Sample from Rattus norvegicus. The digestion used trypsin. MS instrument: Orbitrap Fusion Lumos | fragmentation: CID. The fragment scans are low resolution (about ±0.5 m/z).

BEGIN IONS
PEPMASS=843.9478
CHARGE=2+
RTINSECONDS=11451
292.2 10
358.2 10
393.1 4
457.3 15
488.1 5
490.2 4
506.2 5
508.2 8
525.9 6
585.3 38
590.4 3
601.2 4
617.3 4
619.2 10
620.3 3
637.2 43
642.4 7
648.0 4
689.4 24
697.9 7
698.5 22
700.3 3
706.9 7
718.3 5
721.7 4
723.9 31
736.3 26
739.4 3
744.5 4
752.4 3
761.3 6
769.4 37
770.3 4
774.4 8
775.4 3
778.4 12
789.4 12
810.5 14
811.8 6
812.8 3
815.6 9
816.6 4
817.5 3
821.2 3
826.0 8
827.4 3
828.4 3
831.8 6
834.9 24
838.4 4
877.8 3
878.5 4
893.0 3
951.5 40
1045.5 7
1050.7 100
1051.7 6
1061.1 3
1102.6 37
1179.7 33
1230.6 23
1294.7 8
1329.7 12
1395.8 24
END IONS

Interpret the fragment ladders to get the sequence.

A precursor at m/z 843.9478 with charge 2+ means a neutral mass of 1685.881 Da.

y ions: C-terminus first, starting mass water plus a proton (19.018):
y2 292.2: +273.2 = a gap consistent with C(+57.02) + L/I, or S + W
y3 393.1: +100.9 = T
y4 508.2: +115.1 = D
y5 637.2: +129.0 = E
y6 736.3: +99.1 = V
y? 1045.5: +309.2 = a stretch of undetermined residues
y? 1102.6: +57.1 = G
y? 1230.6: +128.0 = Q
y? 1329.7: +99.1 = V
Difference between MH+ and the last y ion: 357.2 = Q with the terminal +229.16

b-ion ladder, read starting at the N-terminus, from a single proton (1.007):
b1 358.2: +357.2 = Q with the terminal +229.16
b2 457.3: +99.1 = V
b3 585.3: +128.0 = Q
b4 642.4: +57.1 = G
b5 739.4: +97.0 = P
b6 838.4: +99.0 = V
b7 951.5: +113.1 = L/I
b8 1050.7: +99.2 = V
b9 1179.7: +129.0 = E
b10 1294.7: +115.0 = D
b11 1395.8: +101.1 = T
Interval from the last b ion to the full peptide (MH+ less H2O): 273.1 = a gap consistent with C(+57.02) + L/I, or S + W

These singly charged ions give only part of the sequence: [+229.1629]-QVQGPVLVEDT[273.2 Da]. Mass does not tell L from I, so L stands for either.

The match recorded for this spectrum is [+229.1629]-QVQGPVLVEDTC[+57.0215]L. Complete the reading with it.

Gap 273.2 -> C[+57.0215]L (273.115)
Total: 1685.886 Da calculated, 1685.881 Da from the precursor.

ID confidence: 99%
What each peak is:
292.2,y2
393.1,y3
508.2,y4
637.2,y5
736.3,y6
1045.5,y9
1102.6,y10
1230.6,y11
1329.7,y12
358.2,b1
457.3,b2
585.3,b3
642.4,b4
739.4,b5
838.4,b6
951.5,b7
1050.7,b8
1179.7,b9
1294.7,b10
1395.8,b11
490.2,y4-H2O
619.2,y5-H2O
718.3,y6-H2O
810.5,a6
834.9,p-H2O 2+
1051.7,b8 13C